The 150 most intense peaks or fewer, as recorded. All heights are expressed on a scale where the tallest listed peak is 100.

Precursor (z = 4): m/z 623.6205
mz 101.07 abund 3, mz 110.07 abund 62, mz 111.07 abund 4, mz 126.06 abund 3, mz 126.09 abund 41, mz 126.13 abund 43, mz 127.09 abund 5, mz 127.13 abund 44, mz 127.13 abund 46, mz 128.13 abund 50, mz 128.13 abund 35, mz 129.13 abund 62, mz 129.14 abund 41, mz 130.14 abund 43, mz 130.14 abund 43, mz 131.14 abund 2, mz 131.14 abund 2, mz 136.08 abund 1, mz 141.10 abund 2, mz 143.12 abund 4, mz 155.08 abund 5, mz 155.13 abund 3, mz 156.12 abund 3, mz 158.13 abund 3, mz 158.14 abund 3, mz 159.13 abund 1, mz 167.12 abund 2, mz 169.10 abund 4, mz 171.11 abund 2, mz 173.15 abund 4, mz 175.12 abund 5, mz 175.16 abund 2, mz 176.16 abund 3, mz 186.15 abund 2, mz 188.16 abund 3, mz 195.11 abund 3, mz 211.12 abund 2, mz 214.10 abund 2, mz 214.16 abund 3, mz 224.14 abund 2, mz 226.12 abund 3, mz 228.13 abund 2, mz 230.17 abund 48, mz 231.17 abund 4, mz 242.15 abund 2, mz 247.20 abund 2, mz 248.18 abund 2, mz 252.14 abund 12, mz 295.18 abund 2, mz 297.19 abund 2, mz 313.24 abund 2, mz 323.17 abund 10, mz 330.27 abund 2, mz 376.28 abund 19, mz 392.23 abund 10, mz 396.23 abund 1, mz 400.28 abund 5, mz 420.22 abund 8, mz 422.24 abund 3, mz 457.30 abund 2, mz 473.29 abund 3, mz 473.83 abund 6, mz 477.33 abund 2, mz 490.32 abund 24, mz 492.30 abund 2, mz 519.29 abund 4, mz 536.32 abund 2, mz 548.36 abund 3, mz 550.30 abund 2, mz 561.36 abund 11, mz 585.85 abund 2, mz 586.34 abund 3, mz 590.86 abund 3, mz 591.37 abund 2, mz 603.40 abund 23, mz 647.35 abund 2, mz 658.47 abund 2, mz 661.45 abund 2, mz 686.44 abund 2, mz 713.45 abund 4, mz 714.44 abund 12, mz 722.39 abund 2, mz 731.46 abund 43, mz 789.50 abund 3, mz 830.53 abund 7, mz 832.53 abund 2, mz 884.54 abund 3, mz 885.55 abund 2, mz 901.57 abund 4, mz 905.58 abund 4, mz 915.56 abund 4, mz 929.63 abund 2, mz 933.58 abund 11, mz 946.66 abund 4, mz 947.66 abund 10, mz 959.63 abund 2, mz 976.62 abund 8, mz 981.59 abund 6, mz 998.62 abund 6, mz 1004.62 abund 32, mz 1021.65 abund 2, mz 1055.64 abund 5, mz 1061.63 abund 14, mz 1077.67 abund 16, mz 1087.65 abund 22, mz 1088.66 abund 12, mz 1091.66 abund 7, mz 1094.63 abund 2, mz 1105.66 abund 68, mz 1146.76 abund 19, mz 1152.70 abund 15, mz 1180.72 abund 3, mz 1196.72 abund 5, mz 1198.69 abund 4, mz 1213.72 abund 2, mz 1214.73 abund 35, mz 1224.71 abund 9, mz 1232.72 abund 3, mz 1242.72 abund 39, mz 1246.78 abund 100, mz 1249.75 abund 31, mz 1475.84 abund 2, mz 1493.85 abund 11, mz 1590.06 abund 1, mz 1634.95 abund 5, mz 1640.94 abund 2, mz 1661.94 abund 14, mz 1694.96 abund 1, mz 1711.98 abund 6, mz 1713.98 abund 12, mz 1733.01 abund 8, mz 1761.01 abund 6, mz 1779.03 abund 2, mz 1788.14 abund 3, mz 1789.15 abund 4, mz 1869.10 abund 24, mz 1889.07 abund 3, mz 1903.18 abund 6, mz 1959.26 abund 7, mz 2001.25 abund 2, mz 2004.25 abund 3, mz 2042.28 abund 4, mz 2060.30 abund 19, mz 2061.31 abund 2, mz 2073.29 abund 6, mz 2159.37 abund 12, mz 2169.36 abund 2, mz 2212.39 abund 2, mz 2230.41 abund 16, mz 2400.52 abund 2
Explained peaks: [(376.28, "y1+"), (490.32, "y2+"), (603.40, "y3+"), (731.46, "y4+"), (830.53, "y5+"), (901.57, "y6+"), (998.62, "y7+"), (1055.64, "y8+"), (1152.70, "y9+"), (1249.75, "y10+"), (658.47, "b2+"), (832.53, "b4+"), (933.58, "b5+"), (1004.62, "b6+"), (1105.66, "b7+"), (1242.72, "b8+"), (1493.85, "b11+"), (1661.94, "b13+"), (1761.01, "b14+"), (1889.07, "b15+"), (473.29, "y2-NH3+"), (713.45, "y4-H2O+"), (714.44, "y4-NH3+"), (884.54, "y6-NH3+"), (981.59, "y7-NH3+"), (1232.72, "y10-NH3+"), (1087.65, "b7-H2O+"), (1224.71, "b8-H2O+"), (1475.84, "b11-H2O+"), (905.58, "a5+"), (976.62, "a6+"), (1077.67, "a7+"), (1214.73, "a8+"), (1733.01, "a14+"), (141.10, "PA-CO internal"), (143.12, "AV-CO internal"), (155.08, "PG internal"), (167.12, "PP-CO internal"), (169.10, "PA internal"), (171.11, "AV internal"), (195.11, "PP internal"), (214.16, "QL-CO internal"), (226.12, "GPA internal"), (228.13, "VQ internal"), (242.15, "QL internal"), (252.14, "PPG internal"), (323.17, "PGPA internal"), (396.23, "PAVQ internal"), (420.22, "PPGPA internal"), (422.24, "PGPAV internal"), (519.29, "PPGPAV internal"), (550.30, "PGPAVQ internal"), (101.07, "Imm-Q"), (110.07, "Imm-H"), (230.17, "whole tag"), (126.13, "reporter"), (127.13, "reporter"), (127.13, "reporter"), (128.13, "reporter"), (128.13, "reporter"), (129.13, "reporter"), (129.14, "reporter"), (130.14, "reporter"), (130.14, "reporter"), (131.14, "reporter"), (131.14, "reporter"), (111.07, "Imm-H isotope"), (231.17, "whole tag isotope"), (885.55, "y6-NH3+ isotope"), (1088.66, "b7-H2O+ isotope")]
Suggested sequence: [TMT6plex]-AK[TMT6plex]SSTATHPPGPAVQLNK[TMT6plex]
Estimated confidence: 99%
Modified residues: a TMT 6/10/11-plex tag on the N-terminus, a TMT 6/10/11-plex tag on K2 and a TMT 6/10/11-plex tag on K18 | Chemical formula: C102[13C]12H190N27[15N]3O31 | Precursor mass error: +0.1 ppm | Matched intensity: 70% | Backbone bonds with an ion: 15 of 17 | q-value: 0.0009 | Taxon: Homo sapiens | Order not shown by the fragments: A1-K2

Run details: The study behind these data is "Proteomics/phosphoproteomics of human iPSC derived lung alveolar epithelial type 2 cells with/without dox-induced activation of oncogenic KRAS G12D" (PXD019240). The sample was prepared from Homo sapiens. Sample details: strain: iPSC line with NKX2-1 GFP and SFTPC tdTomato reporters; material: iPSC-derived alveolar epithelial type 2 cells; genotype: doxycycline-inducible KRAS G12D in AAVS1; extract: whole proteome; tmt mix: doxycycline vs vehicle. The proteins were cleaved with trypsin. Instrument for these spectra: Q Exactive HF-X. Fragments with a clear isotope pattern were recalculated as singly charged ions.